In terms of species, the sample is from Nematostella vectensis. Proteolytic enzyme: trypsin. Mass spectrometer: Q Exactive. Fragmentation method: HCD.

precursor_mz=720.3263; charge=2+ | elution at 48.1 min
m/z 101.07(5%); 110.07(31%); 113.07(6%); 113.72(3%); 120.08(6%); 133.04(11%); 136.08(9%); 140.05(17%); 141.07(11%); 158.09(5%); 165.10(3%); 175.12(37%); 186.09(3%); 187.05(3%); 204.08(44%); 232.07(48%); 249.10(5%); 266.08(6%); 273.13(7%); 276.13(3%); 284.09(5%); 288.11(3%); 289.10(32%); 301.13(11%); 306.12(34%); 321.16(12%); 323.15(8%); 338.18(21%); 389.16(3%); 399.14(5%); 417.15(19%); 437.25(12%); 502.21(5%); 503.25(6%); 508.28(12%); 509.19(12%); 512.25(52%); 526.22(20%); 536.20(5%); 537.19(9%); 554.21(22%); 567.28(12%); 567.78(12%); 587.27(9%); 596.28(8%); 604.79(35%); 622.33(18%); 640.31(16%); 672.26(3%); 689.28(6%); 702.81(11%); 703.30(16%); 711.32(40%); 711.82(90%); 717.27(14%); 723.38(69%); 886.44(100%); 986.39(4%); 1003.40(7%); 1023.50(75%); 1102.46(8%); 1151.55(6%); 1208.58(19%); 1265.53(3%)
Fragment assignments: y1+ +R 175.12, y2+ +Y 338.18, y3+ +V 437.25, y4+ +A 508.28, y5+ +N 622.33, y6+ +T 723.38, y7+ +Y 886.44, y8+ +H 1023.50, y8++ 512.25, y9+ +Q 1151.55, y10+ +G 1208.58, y10++ 604.79, y11++ +A 640.31, b2+ +C[+57.0215]A 232.07, b3+ +G 289.10, b4+ +Q 417.15, b5+ +H 554.21, b6+ +Y 717.27, b9+ +TNA 1003.40, b9++ 502.21, b10+ +V 1102.46, b11+ +Y 1265.53, y1-NH3+ 158.09, y2-NH3+ 321.16, y8-H2O++ 503.25, y9-H2O++ 567.28, y9-NH3++ 567.78, y10-NH3++ 596.28, b4-H2O+ 399.14, b5-H2O+ 536.20, b5-NH3+ 537.19, a1+ 133.04, a2+ 204.08, a4+ 389.16, a5+ 526.22, a6+ 689.28, prec-H2O++ 711.32, prec-NH3++ 711.82, internal GQ 186.09, internal HY-CO 273.13, internal HY 301.13, internal GQH 323.15, immonium Q 101.07, immonium H 110.07, immonium Y 136.08
Possible peptides:
- C[+57.0215]AGQHYTNAVYR (99%)
Mods: carbamidomethylation on C1; Chemical formula: C61H90N20O19S; Theoretical neutral mass: 1438.6412 Da; Mass error: -2.2 ppm; Matched intensity: 86%; Bond coverage: 11 of 11; From protein: Uncharacterized protein (NEMVEDRAFT_v1g243529, A7S8B2); Residues: 311-322; Organism: Nematostella vectensis; Neutral mass: 1438.638 Da; Peptide ends: one end was not made by the enzyme